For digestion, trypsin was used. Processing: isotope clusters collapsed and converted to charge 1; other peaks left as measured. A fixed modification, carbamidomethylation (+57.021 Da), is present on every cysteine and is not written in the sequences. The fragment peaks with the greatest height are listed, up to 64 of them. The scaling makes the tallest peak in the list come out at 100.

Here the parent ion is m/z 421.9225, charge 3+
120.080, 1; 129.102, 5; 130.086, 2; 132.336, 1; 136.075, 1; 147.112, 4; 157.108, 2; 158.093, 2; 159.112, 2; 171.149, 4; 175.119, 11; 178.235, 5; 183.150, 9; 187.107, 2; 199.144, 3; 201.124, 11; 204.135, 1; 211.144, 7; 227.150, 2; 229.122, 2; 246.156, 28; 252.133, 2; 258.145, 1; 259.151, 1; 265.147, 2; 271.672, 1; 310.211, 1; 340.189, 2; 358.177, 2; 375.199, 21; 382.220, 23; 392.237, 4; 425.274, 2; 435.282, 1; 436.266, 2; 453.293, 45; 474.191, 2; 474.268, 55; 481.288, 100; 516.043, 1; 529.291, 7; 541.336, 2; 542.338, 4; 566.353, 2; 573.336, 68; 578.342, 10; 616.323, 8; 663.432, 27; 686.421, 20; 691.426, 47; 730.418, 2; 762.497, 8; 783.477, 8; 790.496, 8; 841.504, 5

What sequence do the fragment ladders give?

Neutral mass 1262.746 Da (precursor m/z 421.9225, 3+).

y series, C-terminal end first, starting from the mass of water plus a proton (19.018):
y1 175.119: +156.101 = R
y2 246.156: +71.037 = A
y3 375.199: +129.043 = E
y4 474.268: +99.069 = V
y5 573.336: +99.068 = V
y6 686.421: +113.085 = L/I
y7 783.477: +97.056 = P
The last y ion falls 480.28 short of MH+, which corresponds to an open gap

b ladder from the N-terminus, baseline proton = 1.007:
b ion 382.220: +381.213 = an open gap
b ion 481.288: +99.068 = V
b ion 578.342: +97.054 = P
b ion 691.426: +113.084 = L/I
b ion 790.496: +99.070 = V

Together the steps give <gap 381.213>VPLVVEAR, with each open stretch written as its mass. Read L as L or I.

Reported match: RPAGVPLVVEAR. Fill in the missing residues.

RPAG accounts for the 381.213 gap (calc. 381.212).
Total: 1262.746 Da calculated, 1262.746 Da from the precursor.

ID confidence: almost certain
Peak identities: 175.119 [y1]; 246.156 [y2]; 375.199 [y3]; 474.268 [y4]; 573.336 [y5]; 686.421 [y6]; 783.477 [y7]; 392.237 [y7++]; 382.220 [b4]; 481.288 [b5]; 578.342 [b6]; 691.426 [b7]; 790.496 [b8]; 157.108 [y1-H2O]; 158.093 [y1-NH3]; 358.177 [y3-NH3]; 229.122 [y4-NH3++]; 453.293 [a5]; 663.432 [a7]; 762.497 [a8]; 171.149 [int(VV-CO)]; 183.150 [int(PL-CO)]; 199.144 [int(VV)]; 211.144 [int(PL)]; 310.211 [int(VPL)]